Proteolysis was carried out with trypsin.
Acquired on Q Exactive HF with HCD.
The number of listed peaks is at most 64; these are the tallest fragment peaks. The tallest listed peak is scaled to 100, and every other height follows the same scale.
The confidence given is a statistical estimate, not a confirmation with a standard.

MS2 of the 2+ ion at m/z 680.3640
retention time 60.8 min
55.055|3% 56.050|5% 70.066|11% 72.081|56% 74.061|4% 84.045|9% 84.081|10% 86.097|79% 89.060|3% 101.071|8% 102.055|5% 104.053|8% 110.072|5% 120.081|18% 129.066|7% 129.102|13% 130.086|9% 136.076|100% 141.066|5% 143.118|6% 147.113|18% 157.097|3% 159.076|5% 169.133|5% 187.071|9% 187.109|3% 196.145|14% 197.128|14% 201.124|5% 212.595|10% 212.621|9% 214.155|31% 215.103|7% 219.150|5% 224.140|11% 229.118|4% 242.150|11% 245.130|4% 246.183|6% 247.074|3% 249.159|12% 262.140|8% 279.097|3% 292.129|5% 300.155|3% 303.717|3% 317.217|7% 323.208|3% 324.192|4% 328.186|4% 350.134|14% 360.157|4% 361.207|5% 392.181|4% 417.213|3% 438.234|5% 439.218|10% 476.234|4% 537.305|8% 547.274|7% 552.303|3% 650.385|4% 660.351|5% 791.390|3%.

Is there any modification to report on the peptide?
The answer is no.

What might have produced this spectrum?
QIVDLMLADVDK
Reliability: 99%
Alternative assignments: none

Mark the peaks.
| m/z | ion |
|---|---|
| 72.08 | imm V |
| 84.05 | imm Q-NH3 |
| 84.08 | imm K-NH3 |
| 86.10 | imm L/I |
| 101.07 | a1 |
| 104.05 | imm M |
| 129.10 | y1-H2O |
| 130.09 | y1-NH3 |
| 147.11 | y1 |
| 159.08 | int(AD-CO) |
| 187.07 | int(AD) |
| 187.11 | int(VD-CO) |
| 201.12 | int(DL-CO) |
| 214.16 | a2 |
| 215.10 | int(VD) |
| 224.14 | b2-H2O |
| 229.12 | int(DL) |
| 242.15 | b2 |
| 245.13 | int(LM) |
| 262.14 | y2 |
| 300.16 | int(LAD) |
| 323.21 | b3-H2O |
| 324.19 | b3-NH3 |
| 328.19 | int(IVD) |
| 360.16 | int(DLM) |
| 361.21 | y3 |
| 438.23 | b4-H2O |
| 439.22 | b4-NH3 |
| 476.23 | y4 |
| 547.27 | y5 |
| 552.30 | b5-NH3 |
| 660.35 | y6 |
| 791.39 | y7 |

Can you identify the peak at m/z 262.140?
The peak at m/z 262.140 belongs to y2, i.e. the last 2 residues (DK), charge 1+.

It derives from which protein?
ATP-binding subunit ClpA (ClpA) (FTRO_0080070, A0A3F3H4L1), residues 623 to 634.